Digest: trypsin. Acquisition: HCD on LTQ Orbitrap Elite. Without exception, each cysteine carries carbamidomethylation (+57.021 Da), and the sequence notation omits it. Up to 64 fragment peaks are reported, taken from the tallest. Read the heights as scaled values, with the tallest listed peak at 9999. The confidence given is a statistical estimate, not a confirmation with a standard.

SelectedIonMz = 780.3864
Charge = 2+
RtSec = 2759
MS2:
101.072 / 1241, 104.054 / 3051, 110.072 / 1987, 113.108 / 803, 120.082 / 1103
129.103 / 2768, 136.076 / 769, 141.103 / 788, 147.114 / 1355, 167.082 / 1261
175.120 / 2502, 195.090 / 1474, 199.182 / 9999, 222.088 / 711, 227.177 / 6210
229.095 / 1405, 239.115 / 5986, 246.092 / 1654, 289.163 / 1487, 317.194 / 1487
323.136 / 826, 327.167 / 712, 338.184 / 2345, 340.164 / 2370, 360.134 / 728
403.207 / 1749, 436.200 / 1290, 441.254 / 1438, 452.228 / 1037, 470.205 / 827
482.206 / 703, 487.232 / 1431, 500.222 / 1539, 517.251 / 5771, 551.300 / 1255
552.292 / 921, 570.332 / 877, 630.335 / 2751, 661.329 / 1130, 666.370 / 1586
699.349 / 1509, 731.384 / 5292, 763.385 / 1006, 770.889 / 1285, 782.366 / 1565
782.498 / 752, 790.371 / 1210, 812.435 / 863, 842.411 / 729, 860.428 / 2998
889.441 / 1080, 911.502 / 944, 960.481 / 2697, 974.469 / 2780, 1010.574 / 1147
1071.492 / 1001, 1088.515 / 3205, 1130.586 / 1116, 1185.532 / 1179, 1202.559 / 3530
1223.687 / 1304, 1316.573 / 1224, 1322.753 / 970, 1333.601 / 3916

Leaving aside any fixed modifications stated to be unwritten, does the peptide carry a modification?
Negative.

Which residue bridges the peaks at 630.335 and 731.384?
The residue mass of threonine (T) is 101.048, which matches the gap of 101.049.

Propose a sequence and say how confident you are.
#1 LIMNNNETINNNR (0.99)

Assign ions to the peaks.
{"175.120": "y1", "289.163": "y2", "403.207": "y3", "517.251": "y4", "630.335": "y5", "731.384": "y6", "860.428": "y7", "974.469": "y8", "1088.515": "y9", "1202.559": "y10", "1333.601": "y11", "227.177": "b2", "500.222": "y4-17", "842.411": "y7-18", "1071.492": "y9-17", "1185.532": "y10-17", "1316.573": "y11-17", "199.182": "a2", "229.095": "int. NN", "246.092": "int. MN", "360.134": "int. MNN", "104.054": "M immonium"}